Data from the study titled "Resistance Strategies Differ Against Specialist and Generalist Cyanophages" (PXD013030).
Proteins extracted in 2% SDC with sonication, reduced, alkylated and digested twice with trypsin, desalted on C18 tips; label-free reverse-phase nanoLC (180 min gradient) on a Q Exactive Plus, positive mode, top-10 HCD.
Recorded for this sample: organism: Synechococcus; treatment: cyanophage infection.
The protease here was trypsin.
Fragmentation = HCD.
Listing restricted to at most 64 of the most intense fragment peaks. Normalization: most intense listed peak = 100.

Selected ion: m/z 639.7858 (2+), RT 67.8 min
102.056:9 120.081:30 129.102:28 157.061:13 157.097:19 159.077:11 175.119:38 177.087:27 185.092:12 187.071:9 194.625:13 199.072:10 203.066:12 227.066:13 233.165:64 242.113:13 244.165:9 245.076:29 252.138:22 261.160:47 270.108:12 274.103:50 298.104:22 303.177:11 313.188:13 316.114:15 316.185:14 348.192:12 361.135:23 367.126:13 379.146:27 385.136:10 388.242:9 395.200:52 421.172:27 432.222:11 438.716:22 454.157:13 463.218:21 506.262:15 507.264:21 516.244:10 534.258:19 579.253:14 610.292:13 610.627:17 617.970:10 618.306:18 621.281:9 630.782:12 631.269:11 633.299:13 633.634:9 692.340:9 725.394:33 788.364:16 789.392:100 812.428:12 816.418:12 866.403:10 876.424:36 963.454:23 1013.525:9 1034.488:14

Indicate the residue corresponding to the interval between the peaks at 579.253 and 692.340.
The spacing comes out at 113.087. That corresponds to leucine or isoleucine (L/I), residue mass 113.084.

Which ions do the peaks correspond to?
102.056 (a1+) | 175.119 (y1+) | 227.066 (b2-H2O+) | 245.076 (b2+) | 274.103 (internal-DAS) | 298.104 (b3-H2O+) | 303.177 (y2+) | 316.114 (b3+) | 361.135 (internal-DASS) | 385.136 (b4-H2O+) | 395.200 (y6++) | 432.222 (y3+) | 438.716 (y7++) | 579.253 (y4+) | 630.782 (prec-H2O++) | 631.269 (prec-NH3++) | 692.340 (y5+) | 725.394 (y6-CH4SO+) | 789.392 (y6+) | 812.428 (y7-CH4SO+) | 876.424 (y7+) | 963.454 (y8+) | 1034.488 (y9+)

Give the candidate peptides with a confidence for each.
* EDASSPLM[Oxidation]EQR: confident

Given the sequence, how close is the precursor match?
With a calculated m/z of 639.7852, the error comes to +1.0 ppm.

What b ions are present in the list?
b2 and b3.

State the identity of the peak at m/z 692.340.
m/z 692.340 is y5+: the last 5 residues (LMEQR), charge 1+.